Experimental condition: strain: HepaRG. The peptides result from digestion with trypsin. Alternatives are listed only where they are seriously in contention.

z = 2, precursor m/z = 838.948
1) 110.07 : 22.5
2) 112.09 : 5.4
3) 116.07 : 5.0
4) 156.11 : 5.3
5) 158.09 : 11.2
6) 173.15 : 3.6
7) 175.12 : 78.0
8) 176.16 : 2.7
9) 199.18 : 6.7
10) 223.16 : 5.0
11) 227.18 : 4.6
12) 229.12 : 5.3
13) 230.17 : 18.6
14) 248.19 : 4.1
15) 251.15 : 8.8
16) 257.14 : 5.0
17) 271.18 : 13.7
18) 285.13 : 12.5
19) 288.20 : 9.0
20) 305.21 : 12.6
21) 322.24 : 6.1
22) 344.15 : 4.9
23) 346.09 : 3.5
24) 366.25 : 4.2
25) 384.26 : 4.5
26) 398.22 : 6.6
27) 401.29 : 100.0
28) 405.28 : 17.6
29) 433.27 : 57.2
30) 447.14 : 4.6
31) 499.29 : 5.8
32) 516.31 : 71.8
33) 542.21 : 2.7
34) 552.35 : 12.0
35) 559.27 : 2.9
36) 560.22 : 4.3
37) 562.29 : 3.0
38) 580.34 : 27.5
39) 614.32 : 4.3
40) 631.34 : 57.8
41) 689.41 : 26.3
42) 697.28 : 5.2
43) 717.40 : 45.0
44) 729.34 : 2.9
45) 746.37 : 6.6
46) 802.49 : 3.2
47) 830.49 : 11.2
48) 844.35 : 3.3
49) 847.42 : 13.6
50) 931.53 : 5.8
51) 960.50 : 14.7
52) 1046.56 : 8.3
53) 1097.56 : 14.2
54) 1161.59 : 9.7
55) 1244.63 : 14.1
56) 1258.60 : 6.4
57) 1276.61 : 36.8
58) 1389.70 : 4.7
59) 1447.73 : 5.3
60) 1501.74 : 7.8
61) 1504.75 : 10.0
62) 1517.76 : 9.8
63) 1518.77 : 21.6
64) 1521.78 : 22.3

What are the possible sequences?
1. [TMTpro]-QFHLTDDDLLR (prob. 99%)

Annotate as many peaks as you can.
110.07	imm(H)
112.09	imm(R-NH3)
158.09	y1-NH3
175.12	y1
199.18	internal LL-CO
223.16	internal HL-CO
227.18	internal LL
229.12	internal DL
251.15	internal HL
257.14	internal FH-CO
271.18	y2-NH3
285.13	internal FH
288.20	y2
305.21	intact tag
344.15	internal DDL
346.09	internal DDD
384.26	y3-NH3
398.22	internal FHL
401.29	y3
405.28	a1
433.27	b1
447.14	internal TDDD
499.29	y4-NH3
516.31	y4
552.35	a2
580.34	b2
614.32	y5-NH3
631.34	y5
689.41	a3
717.40	b3
729.34	y6-NH3
746.37	y6
802.49	a4
830.49	b4
847.42	y7
931.53	b5
960.50	y8
1046.56	b6
1097.56	y9
1161.59	b7
1244.63	y10
1258.60	b8-H2O
1276.61	b8
1389.70	b9

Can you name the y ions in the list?
y1, y2, y3, y4, y5, y6, y7, y8, y9 and y10.